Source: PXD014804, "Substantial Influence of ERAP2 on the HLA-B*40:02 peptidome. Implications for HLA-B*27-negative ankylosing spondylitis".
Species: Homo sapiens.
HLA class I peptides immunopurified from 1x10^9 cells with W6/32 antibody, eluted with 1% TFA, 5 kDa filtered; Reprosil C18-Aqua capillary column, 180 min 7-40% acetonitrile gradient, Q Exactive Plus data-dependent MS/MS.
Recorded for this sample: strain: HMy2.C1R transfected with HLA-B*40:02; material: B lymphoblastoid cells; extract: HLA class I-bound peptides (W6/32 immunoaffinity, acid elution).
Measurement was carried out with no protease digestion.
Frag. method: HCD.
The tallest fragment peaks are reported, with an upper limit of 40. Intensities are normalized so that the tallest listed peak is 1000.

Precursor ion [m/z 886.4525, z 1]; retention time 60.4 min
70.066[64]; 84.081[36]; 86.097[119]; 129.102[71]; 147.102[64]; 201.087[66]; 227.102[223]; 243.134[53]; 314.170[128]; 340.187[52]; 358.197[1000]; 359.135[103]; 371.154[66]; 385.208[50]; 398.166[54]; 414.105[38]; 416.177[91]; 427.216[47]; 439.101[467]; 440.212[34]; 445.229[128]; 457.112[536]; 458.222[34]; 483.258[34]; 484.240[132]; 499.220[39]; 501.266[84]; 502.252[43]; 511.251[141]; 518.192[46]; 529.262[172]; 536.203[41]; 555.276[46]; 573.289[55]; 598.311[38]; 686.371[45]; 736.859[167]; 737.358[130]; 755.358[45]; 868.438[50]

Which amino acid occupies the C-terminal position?
That is leucine or isoleucine (L/I).

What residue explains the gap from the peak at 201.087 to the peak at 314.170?
The distance between the peaks is 113.083, which fits the residue mass of leucine or isoleucine (L/I), 113.084.

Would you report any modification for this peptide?
No.

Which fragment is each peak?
[(358.197, "y3+"), (227.102, "int PE"), (529.262, "b6+"), (511.251, "b6-H2O+"), (484.240, "y5-H2O+"), (314.170, "b3+"), (445.229, "y4+"), (86.097, "imm(L/I)"), (501.266, "a6+"), (201.087, "b2+"), (371.154, "int GSPE"), (70.066, "imm(P)"), (573.289, "y6+"), (243.134, "y2-H2O+"), (340.187, "y3-H2O+"), (868.438, "prec-H2O+"), (385.208, "b4+"), (427.216, "y4-H2O+"), (555.276, "y6-H2O+"), (686.371, "y7+"), (755.358, "b8+"), (502.252, "y5+")]

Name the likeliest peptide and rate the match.
AELAGSPEL
Match confidence: 99%

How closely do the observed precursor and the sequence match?
We calculate m/z 886.4516, so the error is +1.0 ppm.

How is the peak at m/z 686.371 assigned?
m/z 686.371, ion y7+, the last 7 residues (LAGSPEL), charge 1+.